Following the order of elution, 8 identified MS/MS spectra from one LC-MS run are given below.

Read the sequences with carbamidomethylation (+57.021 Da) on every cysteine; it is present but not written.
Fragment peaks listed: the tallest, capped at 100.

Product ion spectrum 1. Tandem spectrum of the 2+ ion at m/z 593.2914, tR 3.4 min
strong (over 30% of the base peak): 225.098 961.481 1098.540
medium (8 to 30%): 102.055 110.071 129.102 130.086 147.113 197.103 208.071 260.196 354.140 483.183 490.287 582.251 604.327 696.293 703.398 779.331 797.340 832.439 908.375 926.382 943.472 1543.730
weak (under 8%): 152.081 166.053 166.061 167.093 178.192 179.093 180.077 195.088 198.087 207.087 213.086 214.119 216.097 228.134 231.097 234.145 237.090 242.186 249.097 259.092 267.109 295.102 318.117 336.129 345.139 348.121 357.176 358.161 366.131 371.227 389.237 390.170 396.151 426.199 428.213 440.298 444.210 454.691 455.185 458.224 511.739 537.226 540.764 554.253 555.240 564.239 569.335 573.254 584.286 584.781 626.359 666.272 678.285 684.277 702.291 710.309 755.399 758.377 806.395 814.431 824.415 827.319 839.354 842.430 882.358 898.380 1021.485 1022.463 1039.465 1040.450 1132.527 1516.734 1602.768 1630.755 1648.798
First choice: SHEEVNTELK
Confidence in the match: 99%
Ions assigned: 102.055 is immonium E, 110.071 is immonium H, 129.102 is y1-H2O, 130.086 is y1-NH3, 147.113 is y1, 197.103 is a2, 198.087 is int(NT-H2O), 207.087 is b2-H2O, 213.086 is int(TE-H2O), 214.119 is int(VN), 216.097 is int(NT), 225.098 is b2, 231.097 is int(TE), 242.186 is y2-H2O, 249.097 is int(HE-H2O), 259.092 is int(EE), 260.196 is y2, 267.109 is int(HE), 336.129 is b3-H2O, 345.139 is int(NTE), 354.140 is b3, 358.161 is int(EEV), 371.227 is y3-H2O, 389.237 is y3, 390.170 is b7-H2O²⁺, 396.151 is int(HEE), 444.210 is int(EVNT), 454.691 is b8-H2O²⁺, 455.185 is b8-NH3²⁺, 458.224 is int(NTEL), 483.183 is b4, 490.287 is y4, 540.764 is y9-H2O²⁺, 554.253 is a5, 564.239 is b5-H2O, 582.251 is b5, 584.286 is p-H2O²⁺, 584.781 is p-NH3²⁺, 604.327 is y5, 678.285 is b6-H2O, 696.293 is b6, 703.398 is y6, 779.331 is b7-H2O, 797.340 is b7, 814.431 is y7-H2O, 832.439 is y7, 908.375 is b8-H2O, 926.382 is b8, 943.472 is y8-H2O, 961.481 is y8, 1039.465 is b9, 1098.540 is y9

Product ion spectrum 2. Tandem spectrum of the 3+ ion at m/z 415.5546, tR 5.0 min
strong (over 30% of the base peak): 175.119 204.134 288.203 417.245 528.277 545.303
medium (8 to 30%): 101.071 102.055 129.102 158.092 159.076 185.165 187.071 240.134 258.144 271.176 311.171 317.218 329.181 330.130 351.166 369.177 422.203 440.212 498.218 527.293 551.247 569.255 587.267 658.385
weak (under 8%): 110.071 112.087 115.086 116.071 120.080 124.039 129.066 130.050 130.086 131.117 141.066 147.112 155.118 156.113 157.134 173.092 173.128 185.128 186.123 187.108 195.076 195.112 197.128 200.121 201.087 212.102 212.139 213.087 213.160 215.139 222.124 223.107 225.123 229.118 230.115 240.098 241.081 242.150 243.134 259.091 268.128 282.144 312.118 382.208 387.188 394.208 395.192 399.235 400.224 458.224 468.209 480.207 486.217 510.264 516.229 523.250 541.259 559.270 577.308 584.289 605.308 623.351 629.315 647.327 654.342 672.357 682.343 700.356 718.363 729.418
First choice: EADSIAAVAELR
Confidence in the match: 98%
Ions assigned: 102.055 is a1, 112.087 is immonium R-NH3, 158.092 is y1-NH3, 173.092 is a2, 175.119 is y1, 200.121 is y3-H2O²⁺, 201.087 is b2, 242.150 is int(AAV), 271.176 is y2-NH3, 288.203 is y2, 387.188 is int(ADSI), 399.235 is y3-H2O, 417.245 is y3, 498.218 is b5-H2O, 516.229 is b5, 559.270 is a6, 569.255 is b6-H2O, 587.267 is b6, 658.385 is y6, 729.418 is y7

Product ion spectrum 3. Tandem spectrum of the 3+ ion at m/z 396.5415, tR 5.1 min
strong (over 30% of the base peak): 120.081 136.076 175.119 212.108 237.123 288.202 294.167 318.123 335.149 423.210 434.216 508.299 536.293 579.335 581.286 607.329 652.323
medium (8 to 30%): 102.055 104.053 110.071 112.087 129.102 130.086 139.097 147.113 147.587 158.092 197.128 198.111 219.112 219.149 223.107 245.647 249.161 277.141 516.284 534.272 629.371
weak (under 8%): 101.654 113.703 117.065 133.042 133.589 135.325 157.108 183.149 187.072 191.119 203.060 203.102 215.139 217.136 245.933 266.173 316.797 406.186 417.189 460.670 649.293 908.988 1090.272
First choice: RHELAFVCR
Confidence in the match: 99%
Ions assigned: 102.055 is immonium E, 110.071 is immonium H, 112.087 is immonium R-NH3, 120.081 is immonium F, 133.042 is immonium C(cam), 147.587 is b2²⁺, 157.108 is y1-H2O, 158.092 is y1-NH3, 175.119 is y1, 191.119 is int(AF-CO), 203.102 is b3-H2O²⁺, 212.108 is b3²⁺, 219.112 is int(AF), 266.173 is a2, 277.141 is b2-NH3, 294.167 is b2, 318.123 is y2-NH3, 335.149 is y2, 406.186 is b3-NH3, 417.189 is y3-NH3, 423.210 is b3, 434.216 is y3, 508.299 is a4, 536.293 is b4, 579.335 is a5, 581.286 is y4, 607.329 is b5, 652.323 is y5

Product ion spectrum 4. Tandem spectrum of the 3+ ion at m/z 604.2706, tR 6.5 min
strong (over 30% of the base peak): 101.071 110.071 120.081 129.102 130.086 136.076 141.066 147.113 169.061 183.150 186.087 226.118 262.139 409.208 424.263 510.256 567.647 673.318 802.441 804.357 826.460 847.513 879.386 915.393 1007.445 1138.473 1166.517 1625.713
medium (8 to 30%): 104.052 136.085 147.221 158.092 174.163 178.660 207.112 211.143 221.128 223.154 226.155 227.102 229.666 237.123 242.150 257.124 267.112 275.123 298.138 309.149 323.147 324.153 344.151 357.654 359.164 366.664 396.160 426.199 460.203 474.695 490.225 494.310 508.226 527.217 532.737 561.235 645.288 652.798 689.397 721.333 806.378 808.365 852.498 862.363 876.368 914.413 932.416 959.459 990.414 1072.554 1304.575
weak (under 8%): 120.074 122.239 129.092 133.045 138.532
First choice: ANANHHSFQMYTFDK
Confidence in the match: 99%
Ions assigned: 101.071 is immonium Q, 104.052 is immonium M, 110.071 is immonium H, 120.081 is immonium F, 129.102 is y1-H2O, 130.086 is y1-NH3, 136.076 is immonium Y, 147.113 is y1, 158.092 is a2, 169.061 is b2-NH3, 186.087 is b2, 257.124 is b3, 262.139 is y2, 275.123 is int(HH), 323.147 is b6²⁺, 357.654 is b7-H2O²⁺, 366.664 is b7²⁺, 396.160 is int(MYT), 409.208 is y3, 460.203 is int(ANHH), 508.226 is b5, 510.256 is y4, 527.217 is int(YTFD), 561.235 is b10-NH3²⁺, 645.288 is b6, 673.318 is y5, 804.357 is y6, 862.363 is b8-NH3, 879.386 is b8, 914.413 is y7-H2O, 915.393 is y7-NH3, 932.416 is y7, 990.414 is b9-NH3, 1007.445 is b9, 1138.473 is b10, 1166.517 is y9, 1625.713 is y13

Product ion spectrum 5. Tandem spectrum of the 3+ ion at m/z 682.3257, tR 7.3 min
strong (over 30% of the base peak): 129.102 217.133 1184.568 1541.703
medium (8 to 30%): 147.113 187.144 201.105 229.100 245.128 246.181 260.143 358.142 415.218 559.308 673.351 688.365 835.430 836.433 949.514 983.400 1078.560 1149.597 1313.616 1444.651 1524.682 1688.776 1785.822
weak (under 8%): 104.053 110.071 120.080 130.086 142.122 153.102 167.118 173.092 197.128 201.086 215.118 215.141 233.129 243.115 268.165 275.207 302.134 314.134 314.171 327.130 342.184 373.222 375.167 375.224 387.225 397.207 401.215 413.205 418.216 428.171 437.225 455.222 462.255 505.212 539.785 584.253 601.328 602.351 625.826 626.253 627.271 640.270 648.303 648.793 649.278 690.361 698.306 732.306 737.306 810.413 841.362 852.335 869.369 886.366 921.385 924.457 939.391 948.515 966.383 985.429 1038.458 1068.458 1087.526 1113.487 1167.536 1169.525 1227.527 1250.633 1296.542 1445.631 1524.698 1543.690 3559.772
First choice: MKPFPMEPYNHNPSEVK
Confidence in the match: 99%
Ions assigned: 104.053 is immonium M, 110.071 is immonium H, 120.080 is immonium F, 129.102 is y1-H2O, 130.086 is y1-NH3, 147.113 is y1, 201.105 is int(PM-CO), 217.133 is int(PF-CO), 229.100 is int(PM), 243.115 is b2-NH3, 245.128 is int(PF), 246.181 is y2, 260.143 is b2, 314.134 is int(PSE), 342.184 is int(PFP), 358.142 is int(PME), 373.222 is int(KPF), 375.167 is int(PYN), 375.224 is y3, 413.205 is int(PSEV), 462.255 is y4, 505.212 is int(FPME), 559.308 is y5, 648.303 is y11-H2O²⁺, 648.793 is y11-NH3²⁺, 673.351 is y6, 732.306 is int(PMEPYN), 810.413 is y7, 924.457 is y8, 1087.526 is y9, 1167.536 is y10-NH3, 1184.568 is y10, 1313.616 is y11, 1444.651 is y12, 1524.682 is y13-NH3, 1541.703 is y13, 1688.776 is y14, 1785.822 is y15
Probably mixed in: ITAEIFSPNDKK, charge 2, m/z 681.87; its peaks: 215.141 is b2, 275.207 is y2, 415.218 is b4, 601.328 is y5, 688.365 is y6, 835.430 is y7, 948.515 is y8

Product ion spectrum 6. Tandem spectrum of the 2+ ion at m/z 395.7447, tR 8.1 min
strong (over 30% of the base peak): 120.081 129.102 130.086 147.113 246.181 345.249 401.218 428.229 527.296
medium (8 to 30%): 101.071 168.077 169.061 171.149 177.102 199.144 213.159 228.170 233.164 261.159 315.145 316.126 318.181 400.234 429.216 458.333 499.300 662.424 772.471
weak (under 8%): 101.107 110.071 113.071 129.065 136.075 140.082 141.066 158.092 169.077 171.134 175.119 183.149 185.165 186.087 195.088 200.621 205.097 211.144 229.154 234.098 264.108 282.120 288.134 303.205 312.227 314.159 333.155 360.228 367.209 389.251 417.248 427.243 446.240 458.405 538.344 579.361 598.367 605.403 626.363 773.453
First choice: QGFIVVK
Confidence in the match: 99%
Ions assigned: 101.071 is a1, 101.107 is immonium K, 120.081 is immonium F, 129.102 is y1-H2O, 130.086 is y1-NH3, 147.113 is y1, 158.092 is a2, 168.077 is b2-H2O, 169.061 is b2-NH3, 171.149 is int(VV-CO), 177.102 is int(GF-CO), 185.165 is int(IV-CO), 186.087 is b2, 199.144 is int(VV), 205.097 is int(GF), 213.159 is int(IV), 228.170 is y2-H2O, 229.154 is y2-NH3, 233.164 is int(FI-CO), 246.181 is y2, 261.159 is int(FI), 303.205 is y5²⁺, 312.227 is int(IVV), 315.145 is b3-H2O, 316.126 is b3-NH3, 318.181 is int(GFI), 333.155 is b3, 345.249 is y3, 360.228 is int(FIV), 417.248 is int(GFIV), 428.229 is b4-H2O, 429.216 is b4-NH3, 446.240 is b4, 458.333 is y4, 527.296 is b5-H2O, 605.403 is y5, 626.363 is b6-H2O, 662.424 is y6

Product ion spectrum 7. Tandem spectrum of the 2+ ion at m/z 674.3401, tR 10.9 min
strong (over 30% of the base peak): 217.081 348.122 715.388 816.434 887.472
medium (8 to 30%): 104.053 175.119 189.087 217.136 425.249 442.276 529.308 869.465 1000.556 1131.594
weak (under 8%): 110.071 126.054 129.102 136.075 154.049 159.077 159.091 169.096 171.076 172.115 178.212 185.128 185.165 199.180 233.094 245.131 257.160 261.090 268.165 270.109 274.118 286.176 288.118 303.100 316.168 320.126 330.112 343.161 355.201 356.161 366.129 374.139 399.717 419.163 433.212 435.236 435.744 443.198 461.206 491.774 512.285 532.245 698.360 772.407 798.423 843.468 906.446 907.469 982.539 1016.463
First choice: SEMIATWSPAVR
Confidence in the match: 99%
Ions assigned: 104.053 is immonium M, 159.091 is immonium W, 169.096 is int(PA), 175.119 is y1, 185.128 is int(IA), 189.087 is a2, 217.081 is b2, 217.136 is int(MI-CO), 233.094 is int(EM-CO), 245.131 is int(MI), 257.160 is y2-NH3, 261.090 is int(EM), 268.165 is int(PAV), 274.118 is int(WS), 286.176 is int(IAT), 316.168 is int(MIA), 320.126 is a3, 330.112 is b3-H2O, 348.122 is b3, 399.717 is y7-H2O²⁺, 425.249 is y4-NH3, 433.212 is a4, 435.236 is y8-H2O²⁺, 442.276 is y4, 443.198 is b4-H2O, 461.206 is b4, 491.774 is y9-H2O²⁺, 512.285 is y5-NH3, 529.308 is y5, 532.245 is b5, 698.360 is y6-NH3, 715.388 is y6, 798.423 is y7-H2O, 816.434 is y7, 869.465 is y8-H2O, 887.472 is y8, 982.539 is y9-H2O, 1000.556 is y9, 1131.594 is y10

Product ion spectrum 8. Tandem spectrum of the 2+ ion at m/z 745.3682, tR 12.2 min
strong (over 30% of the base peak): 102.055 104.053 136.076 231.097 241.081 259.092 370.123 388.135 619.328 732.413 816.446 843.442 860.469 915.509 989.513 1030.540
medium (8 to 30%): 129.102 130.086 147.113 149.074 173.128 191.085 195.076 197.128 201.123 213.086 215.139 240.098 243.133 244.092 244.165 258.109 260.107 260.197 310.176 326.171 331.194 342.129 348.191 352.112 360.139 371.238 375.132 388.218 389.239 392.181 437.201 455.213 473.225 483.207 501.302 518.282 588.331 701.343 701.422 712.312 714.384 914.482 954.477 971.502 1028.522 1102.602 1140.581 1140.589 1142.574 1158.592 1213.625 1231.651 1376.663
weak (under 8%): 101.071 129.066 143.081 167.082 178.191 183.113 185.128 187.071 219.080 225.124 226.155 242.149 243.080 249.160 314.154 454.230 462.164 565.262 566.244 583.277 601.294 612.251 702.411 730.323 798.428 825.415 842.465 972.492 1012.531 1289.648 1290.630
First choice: EEEIEQLTEELK
Confidence in the match: 99%
Ions assigned: 101.071 is immonium Q, 102.055 is a1, 129.102 is y1-H2O, 130.086 is y1-NH3, 147.113 is y1, 197.128 is int(LT-H2O), 215.139 is int(LT), 225.124 is int(EI-H2O), 231.097 is a2, 240.098 is int(EQ-H2O), 241.081 is b2-H2O, 242.149 is int(QL), 243.133 is int(EI), 258.109 is int(EQ), 259.092 is b2, 260.197 is y2, 360.139 is a3, 370.123 is b3-H2O, 388.135 is b3, 389.239 is y3, 473.225 is int(LTEE), 483.207 is b4-H2O, 518.282 is y4, 612.251 is b5-H2O, 619.328 is y5, 732.413 is y6, 842.465 is y7-H2O, 843.442 is y7-NH3, 860.469 is y7, 971.502 is y8-H2O, 972.492 is y8-NH3, 989.513 is y8, 1102.602 is y9, 1213.625 is y10-H2O, 1231.651 is y10

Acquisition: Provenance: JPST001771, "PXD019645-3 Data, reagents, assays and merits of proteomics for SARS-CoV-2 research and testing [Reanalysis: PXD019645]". The sample: material: cells. The digest was prepared with trypsin. Instrument: Orbitrap Fusion Lumos.